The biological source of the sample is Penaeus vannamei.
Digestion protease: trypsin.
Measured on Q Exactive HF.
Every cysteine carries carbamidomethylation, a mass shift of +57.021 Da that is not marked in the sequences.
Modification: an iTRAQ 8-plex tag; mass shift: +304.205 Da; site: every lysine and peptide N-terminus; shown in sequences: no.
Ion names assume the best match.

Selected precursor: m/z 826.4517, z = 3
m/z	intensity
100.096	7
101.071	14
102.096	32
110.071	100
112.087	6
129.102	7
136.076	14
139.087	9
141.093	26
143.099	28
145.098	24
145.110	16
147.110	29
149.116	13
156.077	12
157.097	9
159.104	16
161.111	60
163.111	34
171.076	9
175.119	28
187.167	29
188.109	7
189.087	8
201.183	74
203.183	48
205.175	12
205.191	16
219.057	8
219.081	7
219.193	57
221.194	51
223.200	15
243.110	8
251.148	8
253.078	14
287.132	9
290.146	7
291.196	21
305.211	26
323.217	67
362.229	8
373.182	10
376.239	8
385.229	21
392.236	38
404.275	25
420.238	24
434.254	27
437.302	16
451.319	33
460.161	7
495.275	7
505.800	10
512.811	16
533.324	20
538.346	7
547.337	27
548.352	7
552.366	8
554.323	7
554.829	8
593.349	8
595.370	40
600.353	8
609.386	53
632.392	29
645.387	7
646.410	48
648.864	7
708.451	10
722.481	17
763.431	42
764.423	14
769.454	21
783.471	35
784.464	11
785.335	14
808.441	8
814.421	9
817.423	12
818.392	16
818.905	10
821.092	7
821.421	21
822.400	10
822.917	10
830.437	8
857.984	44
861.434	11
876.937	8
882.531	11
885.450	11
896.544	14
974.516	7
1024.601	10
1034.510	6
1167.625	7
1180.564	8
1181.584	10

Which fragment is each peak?
451.319 y1 | 538.346 y2 | 595.370 y3 | 708.451 y4 | 1167.625 y8 | 434.254 b1 | 547.337 b2 | 646.410 b3 | 783.471 b4 | 392.236 b4(2+) | 896.544 b5 | 1024.601 b6 | 512.811 b6(2+) | 821.421 b12(2+) | 885.450 b13(2+) | 554.323 b7-H2O(2+) | 554.829 b7-NH3(2+) | 876.937 b13-NH3(2+) | 287.132 int QTG | 460.161 int QCGN | 101.071 imm. Q | 110.071 imm. H | 305.211 cleaved tag

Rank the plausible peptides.
1) EIVHIQTGQCGNQIGSK (confident, 99%)

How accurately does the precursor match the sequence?
By calculation the m/z is 826.4512, which means an error of +0.6 ppm.

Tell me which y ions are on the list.
y1, y2, y3, y4 and y8.

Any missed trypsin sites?
Missed sites: 0.